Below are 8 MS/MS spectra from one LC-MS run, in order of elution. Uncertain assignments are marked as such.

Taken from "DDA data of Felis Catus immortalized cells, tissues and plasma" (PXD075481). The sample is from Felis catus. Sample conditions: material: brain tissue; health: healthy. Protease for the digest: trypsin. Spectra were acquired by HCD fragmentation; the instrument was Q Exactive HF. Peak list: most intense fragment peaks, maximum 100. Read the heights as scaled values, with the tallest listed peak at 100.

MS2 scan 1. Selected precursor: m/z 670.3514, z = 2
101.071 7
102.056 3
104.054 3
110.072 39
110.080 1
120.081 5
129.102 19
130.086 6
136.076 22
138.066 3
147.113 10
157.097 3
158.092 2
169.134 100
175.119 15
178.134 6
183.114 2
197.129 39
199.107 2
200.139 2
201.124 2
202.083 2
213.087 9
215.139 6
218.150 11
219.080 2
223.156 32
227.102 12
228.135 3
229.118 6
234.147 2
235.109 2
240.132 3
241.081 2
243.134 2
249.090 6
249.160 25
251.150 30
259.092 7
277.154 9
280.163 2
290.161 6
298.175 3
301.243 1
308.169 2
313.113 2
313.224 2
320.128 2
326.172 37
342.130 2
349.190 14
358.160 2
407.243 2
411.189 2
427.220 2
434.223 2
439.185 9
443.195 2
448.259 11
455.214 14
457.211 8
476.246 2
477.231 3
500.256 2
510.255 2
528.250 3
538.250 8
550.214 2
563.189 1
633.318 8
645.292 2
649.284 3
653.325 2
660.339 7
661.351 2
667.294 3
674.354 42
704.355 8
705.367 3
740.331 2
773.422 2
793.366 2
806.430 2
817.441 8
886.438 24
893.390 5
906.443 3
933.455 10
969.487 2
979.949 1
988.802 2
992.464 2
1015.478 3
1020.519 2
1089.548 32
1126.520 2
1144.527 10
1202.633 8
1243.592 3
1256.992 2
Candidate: HLGVC[+57.0215]ISVANNR
ID confidence: 50%
Competing matches: HIGVC[+57.0215]ISVANNR 50%
These differ only by I and L, which have the same mass.
Precursor neutral mass: 1338.688 Da
Annotation, assuming the first: 175.119: y1 +R, 660.339: y6, 773.422: y7 +I, 933.455: y8 +C[+57.0215], 1089.548: y10 +GV, 1202.633: y11 +L, 251.150: b2 +HL, 308.169: b3 +G, 407.243: b4 +V, 158.092: y1-NH3, 457.211: y4-NH3, 290.161: b3-H2O, 223.156: a2, 661.351: precursor-H2O^2, 110.072: immonium H

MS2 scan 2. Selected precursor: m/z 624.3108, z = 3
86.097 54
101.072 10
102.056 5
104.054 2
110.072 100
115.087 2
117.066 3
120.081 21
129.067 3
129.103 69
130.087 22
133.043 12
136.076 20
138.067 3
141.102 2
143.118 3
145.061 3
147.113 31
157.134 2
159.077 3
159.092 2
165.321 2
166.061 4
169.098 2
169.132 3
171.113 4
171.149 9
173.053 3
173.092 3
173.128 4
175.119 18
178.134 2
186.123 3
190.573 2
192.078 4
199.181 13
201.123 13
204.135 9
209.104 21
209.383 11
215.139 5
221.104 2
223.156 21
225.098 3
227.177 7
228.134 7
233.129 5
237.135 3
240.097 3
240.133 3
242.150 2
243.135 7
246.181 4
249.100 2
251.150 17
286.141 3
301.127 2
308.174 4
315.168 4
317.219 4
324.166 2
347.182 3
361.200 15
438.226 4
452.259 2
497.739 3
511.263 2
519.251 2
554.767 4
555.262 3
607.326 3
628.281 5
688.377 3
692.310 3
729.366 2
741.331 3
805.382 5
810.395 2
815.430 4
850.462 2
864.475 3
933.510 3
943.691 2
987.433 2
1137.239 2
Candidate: HLNLEYHSNM[+15.9949]IADAVK
ID confidence: 99%
Share of listed intensity explained: 58%
Bond coverage: 8 of 15
Protein match: Isocitrate dehydrogenase [NAD] subunit, mitochondrial (IDH3B, A0ABI7Z059)
Precursor neutral mass: 1869.911 Da
Annotation: 147.113: y1 +K, 246.181: y2 +V, 317.219: y3 +A, 251.150: b2 +HL, 607.326: b5 +NLE, 497.739: b8^2 +YHS, 554.767: b9^2 +N, 628.281: b10^2 +M[+15.9949], 129.103: y1-H2O, 130.087: y1-NH3, 347.182: b3-H2O, 223.156: a2, 143.118: internal AV-CO, 171.113: internal AV, 215.139: internal LE-CO, 225.098: internal HS, 228.134: internal LN, 243.135: internal LE, 286.141: internal DAV, 301.127: internal YH, 86.097: immonium L/I, 102.056: immonium E, 104.054: immonium M, 110.072: immonium H, 136.076: immonium Y

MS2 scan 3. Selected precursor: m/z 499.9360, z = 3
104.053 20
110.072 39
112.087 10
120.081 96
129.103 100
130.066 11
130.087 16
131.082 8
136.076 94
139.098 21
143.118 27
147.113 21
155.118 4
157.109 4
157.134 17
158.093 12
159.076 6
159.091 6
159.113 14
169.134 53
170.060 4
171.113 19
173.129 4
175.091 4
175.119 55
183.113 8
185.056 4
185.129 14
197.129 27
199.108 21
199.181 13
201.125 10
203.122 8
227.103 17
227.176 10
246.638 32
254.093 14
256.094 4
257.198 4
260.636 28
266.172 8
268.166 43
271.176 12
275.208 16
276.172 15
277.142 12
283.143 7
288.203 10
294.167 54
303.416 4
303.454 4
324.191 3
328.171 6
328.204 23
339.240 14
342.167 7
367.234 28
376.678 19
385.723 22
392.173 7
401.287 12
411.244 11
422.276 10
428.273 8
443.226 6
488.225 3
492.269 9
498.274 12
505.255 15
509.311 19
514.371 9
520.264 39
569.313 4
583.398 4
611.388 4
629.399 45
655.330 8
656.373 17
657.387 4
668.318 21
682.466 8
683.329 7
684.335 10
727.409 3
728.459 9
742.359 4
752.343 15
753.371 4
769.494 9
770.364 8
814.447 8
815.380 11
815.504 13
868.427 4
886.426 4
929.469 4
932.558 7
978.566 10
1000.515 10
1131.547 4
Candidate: PVAVMADSAFSFKK
ID confidence: 99%
Share of listed intensity explained: 34%
Bond coverage: 12 of 13
Precursor neutral mass: 1496.786 Da
Annotation: 147.113: y1 +K, 275.208: y2 +K, 422.276: y3 +F, 509.311: y4 +S, 656.373: y5 +F, 727.409: y6 +A, 814.447: y7 +S, 929.469: y8 +D, 1000.515: y9 +A, 1131.547: y10 +M, 197.129: b2 +PV, 268.166: b3 +A, 367.234: b4 +V, 498.274: b5 +M, 569.313: b6 +A, 684.335: b7 +D, 129.103: y1-H2O, 130.087: y1-NH3, 257.198: y2-H2O, 753.371: b8-H2O, 169.134: a2, 339.240: a4, 104.053: immonium M, 120.081: immonium F

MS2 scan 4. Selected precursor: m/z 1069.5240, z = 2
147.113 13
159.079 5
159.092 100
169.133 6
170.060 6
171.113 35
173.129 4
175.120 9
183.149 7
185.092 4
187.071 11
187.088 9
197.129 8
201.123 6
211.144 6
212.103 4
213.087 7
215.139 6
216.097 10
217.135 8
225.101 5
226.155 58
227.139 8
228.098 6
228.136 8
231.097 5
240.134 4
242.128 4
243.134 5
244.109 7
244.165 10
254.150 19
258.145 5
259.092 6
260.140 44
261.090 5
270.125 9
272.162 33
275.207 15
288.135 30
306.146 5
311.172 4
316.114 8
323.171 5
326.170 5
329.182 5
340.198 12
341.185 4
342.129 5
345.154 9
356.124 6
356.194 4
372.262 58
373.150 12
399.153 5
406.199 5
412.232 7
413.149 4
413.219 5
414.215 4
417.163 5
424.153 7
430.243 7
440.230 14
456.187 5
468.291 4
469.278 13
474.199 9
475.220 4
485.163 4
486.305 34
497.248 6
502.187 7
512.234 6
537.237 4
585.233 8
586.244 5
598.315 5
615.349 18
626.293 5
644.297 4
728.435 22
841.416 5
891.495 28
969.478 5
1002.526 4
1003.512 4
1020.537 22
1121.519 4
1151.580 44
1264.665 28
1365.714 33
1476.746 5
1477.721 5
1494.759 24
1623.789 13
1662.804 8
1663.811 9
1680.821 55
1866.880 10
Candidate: GITWGEETLMEYLENPKK
ID confidence: 99%
Share of listed intensity explained: 79%
Bond coverage: 16 of 17
Precursor neutral mass: 2137.033 Da
Annotation: 147.113: y1 +K, 275.207: y2 +K, 372.262: y3 +P, 486.305: y4 +N, 615.349: y5 +E, 728.435: y6 +L, 891.495: y7 +Y, 1020.537: y8 +E, 1151.580: y9 +M, 1264.665: y10 +L, 1365.714: y11 +T, 1494.759: y12 +E, 1623.789: y13 +E, 1680.821: y14 +G, 171.113: b2 +GI, 272.162: b3 +T, 468.291: y4-H2O, 469.278: y4-NH3, 598.315: y5-NH3, 1002.526: y8-H2O, 1003.512: y8-NH3, 1476.746: y12-H2O, 1477.721: y12-NH3, 1662.804: y14-H2O, 254.150: b3-H2O, 440.230: b4-H2O, 497.248: b5-H2O, 626.293: b6-H2O, 969.478: b9-H2O, 244.165: a3, 159.079: internal GE-CO, 187.071: internal GE, 197.129: internal IT-H2O, 212.103: internal NP, 213.087: internal ET-H2O, 215.139: internal IT, 226.155: internal PK, 231.097: internal ET, 243.134: internal LE, 244.109: internal WG, 259.092: internal EE, 260.140: internal TW-CO, 261.090: internal ME, 270.125: internal TW-H2O, 288.135: internal TW, 316.114: internal GEE, 340.198: internal NPK, 345.154: internal TWG, 373.150: internal WGE, 406.199: internal EYL, 417.163: internal GEET, 424.153: internal MEY, 474.199: internal TWGE, 537.237: internal LMEY, 159.092: immonium W, 1663.811: y14-H2O M+1

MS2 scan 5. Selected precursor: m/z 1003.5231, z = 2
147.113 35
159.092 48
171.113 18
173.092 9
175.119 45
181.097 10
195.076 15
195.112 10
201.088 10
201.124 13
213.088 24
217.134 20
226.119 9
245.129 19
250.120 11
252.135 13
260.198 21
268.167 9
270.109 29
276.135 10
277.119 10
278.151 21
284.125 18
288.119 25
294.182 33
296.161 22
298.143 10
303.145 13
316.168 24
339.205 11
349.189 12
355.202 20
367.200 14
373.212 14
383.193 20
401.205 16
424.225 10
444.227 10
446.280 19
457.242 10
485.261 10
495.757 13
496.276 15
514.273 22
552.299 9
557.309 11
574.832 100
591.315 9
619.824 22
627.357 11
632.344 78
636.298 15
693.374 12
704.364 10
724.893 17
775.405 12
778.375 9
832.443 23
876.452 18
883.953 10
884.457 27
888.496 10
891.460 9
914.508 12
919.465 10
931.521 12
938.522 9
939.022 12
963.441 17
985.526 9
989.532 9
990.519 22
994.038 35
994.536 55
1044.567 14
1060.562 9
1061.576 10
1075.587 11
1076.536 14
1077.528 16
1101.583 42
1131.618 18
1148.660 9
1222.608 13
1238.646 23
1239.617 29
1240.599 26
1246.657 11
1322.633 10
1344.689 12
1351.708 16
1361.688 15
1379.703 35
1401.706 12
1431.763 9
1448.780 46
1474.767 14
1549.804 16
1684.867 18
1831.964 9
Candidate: YRLPYPEAIFEIGYFK
ID confidence: 99%
Share of listed intensity explained: 19%
Bond coverage: 9 of 15
Protein match: NAD-dependent protein deacetylase sirtuin-2 (SIRT2, A0ABI8A887)
Precursor neutral mass: 2005.032 Da
Annotation: 147.113: y1 +K, 294.182: y2 +F, 457.242: y3 +Y, 514.273: y4 +G, 627.357: y5 +I, 693.374: b5, 919.465: b7 +PE, 990.519: b8 +A, 495.757: b8^2, 552.299: b9^2 +I, 1379.703: b11 +FE, 1549.804: b13 +IG, 775.405: b13^2, 303.145: b2-NH3, 1361.688: b11-H2O, 1474.767: b12-H2O, 1351.708: a11, 994.536: precursor-H2O^2
Further peaks fit a co-eluting peptide: KSDLFQEDLYPPTAGPDAALTAEEWLK, 3+, precursor 1002.50. Ions: 260.198: y2, 446.280: y3, 591.315: b5, 704.364: y5, 876.452: y7, 963.441: b8, 989.532: y8, 1060.562: y9

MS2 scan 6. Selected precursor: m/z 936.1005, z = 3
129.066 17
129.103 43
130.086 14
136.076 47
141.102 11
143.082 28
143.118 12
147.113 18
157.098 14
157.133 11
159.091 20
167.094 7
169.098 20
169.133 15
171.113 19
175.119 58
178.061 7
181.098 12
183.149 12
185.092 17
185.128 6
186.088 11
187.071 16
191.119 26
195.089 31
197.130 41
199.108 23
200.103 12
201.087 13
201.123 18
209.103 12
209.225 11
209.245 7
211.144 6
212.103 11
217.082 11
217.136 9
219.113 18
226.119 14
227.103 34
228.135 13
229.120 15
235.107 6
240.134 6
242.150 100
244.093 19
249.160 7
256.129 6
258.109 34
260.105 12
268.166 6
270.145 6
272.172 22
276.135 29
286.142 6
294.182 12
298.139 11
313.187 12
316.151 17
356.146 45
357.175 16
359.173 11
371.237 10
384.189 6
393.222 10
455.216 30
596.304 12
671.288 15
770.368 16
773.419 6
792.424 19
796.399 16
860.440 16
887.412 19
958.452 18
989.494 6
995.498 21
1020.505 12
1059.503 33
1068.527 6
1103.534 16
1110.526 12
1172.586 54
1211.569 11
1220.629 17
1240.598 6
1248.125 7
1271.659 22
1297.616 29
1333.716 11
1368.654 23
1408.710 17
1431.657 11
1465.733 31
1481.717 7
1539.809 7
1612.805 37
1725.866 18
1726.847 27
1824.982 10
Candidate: AFGAGADFVMLGGMLAGHNESGGELIER
ID confidence: 90%
Share of listed intensity explained: 13%
Bond coverage: 10 of 27
Protein match: GMP reductase (GMPR2, A0ABI8A1I7)
Precursor neutral mass: 2805.280 Da
Annotation: 175.119: y1 +R, 773.419: y7, 860.440: y8 +S, 989.494: y9 +E, 1103.534: y10 +N, 1240.598: y11 +H, 1297.616: y12 +G, 1368.654: y13 +A, 219.113: b2 +AF, 276.135: b3 +G, 191.119: a2
Further peaks fit a co-eluting peptide: AAVAPEEVSEVIFGHVLTAGC[+57.0215]GQNPVR, 3+, precursor 936.47. Ions: 143.082: b2, 242.150: b3, 313.187: b4, 887.412: y8, 958.452: y9, 1059.503: y10, 1172.586: y11, 1271.659: y12, 1408.710: y13, 1465.733: y14, 1612.805: y15

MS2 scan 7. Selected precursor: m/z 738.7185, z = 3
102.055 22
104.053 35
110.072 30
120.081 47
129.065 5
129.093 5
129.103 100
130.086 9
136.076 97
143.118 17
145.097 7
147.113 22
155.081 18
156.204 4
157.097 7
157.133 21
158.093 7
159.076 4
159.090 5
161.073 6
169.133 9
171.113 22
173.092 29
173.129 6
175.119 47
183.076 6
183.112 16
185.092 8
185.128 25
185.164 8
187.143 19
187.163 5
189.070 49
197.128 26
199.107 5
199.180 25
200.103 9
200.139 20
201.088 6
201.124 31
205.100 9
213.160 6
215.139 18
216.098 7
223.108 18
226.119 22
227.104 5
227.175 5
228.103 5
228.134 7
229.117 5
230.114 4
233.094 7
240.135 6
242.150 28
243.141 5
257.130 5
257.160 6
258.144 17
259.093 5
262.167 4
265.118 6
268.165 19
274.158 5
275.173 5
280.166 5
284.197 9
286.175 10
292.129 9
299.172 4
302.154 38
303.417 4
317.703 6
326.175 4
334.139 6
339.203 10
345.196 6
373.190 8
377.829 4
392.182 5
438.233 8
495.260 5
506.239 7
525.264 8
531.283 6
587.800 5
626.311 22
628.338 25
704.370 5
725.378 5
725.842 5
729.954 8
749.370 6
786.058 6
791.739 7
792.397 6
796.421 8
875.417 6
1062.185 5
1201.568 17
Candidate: MGLALTAINKFEEAVTSYQK
ID confidence: 99%
Share of listed intensity explained: 44%
Bond coverage: 11 of 19
Protein match: SGTA homodimerisation domain-containing protein (SGTB, A0ABI7ZKG2)
Precursor neutral mass: 2213.134 Da
Annotation: 147.113: y1 +K, 275.173: y2 +Q, 438.233: y3 +Y, 525.264: y4 +S, 626.311: y5 +T, 725.378: y6 +V, 796.421: y7 +A, 1201.568: y10 +FEE, 189.070: b2 +MG, 302.154: b3 +L, 373.190: b4 +A, 129.103: y1-H2O, 130.086: y1-NH3, 257.160: y2-H2O, 258.144: y2-NH3, 161.073: a2, 274.158: a3, 345.196: a4, 242.150: internal GLA, 268.165: internal ALT-H2O, 286.175: internal ALT, 299.172: internal AIN, 102.055: immonium E, 104.053: immonium M, 120.081: immonium F, 136.076: immonium Y

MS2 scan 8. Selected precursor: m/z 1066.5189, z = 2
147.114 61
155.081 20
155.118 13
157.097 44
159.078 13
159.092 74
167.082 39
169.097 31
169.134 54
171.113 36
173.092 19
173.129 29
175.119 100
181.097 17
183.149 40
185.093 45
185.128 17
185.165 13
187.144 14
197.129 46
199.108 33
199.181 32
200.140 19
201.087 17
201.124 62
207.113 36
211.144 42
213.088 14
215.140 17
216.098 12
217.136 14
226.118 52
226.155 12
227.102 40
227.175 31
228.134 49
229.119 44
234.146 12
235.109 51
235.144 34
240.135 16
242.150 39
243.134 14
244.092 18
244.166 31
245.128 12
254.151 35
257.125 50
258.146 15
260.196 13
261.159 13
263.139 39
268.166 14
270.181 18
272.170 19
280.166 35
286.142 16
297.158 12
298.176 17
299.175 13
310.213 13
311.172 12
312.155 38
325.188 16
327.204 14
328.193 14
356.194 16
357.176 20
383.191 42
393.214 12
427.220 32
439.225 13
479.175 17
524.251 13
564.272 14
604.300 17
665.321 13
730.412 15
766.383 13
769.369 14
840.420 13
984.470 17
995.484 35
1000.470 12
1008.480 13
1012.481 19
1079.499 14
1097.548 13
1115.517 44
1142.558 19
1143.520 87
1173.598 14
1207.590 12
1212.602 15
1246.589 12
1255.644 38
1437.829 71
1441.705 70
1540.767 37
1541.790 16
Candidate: YAEDIVGELFTQANTFASR
ID confidence: 99%
Share of listed intensity explained: 16%
Bond coverage: 9 of 18
Protein match: Wiskott-Aldrich syndrome protein family member (WASF2, A0ABI8ANI2)
Precursor neutral mass: 2131.023 Da
Annotation: 175.119: y1 +R, 766.383: y7, 995.484: y9 +TQ, 1142.558: y10 +F, 1255.644: y11 +L, 1441.705: y13 +GE, 1540.767: y14 +V, 235.109: b2 +YA, 479.175: b4 +ED, 245.128: y2-NH3, 564.272: y5-NH3, 207.113: a2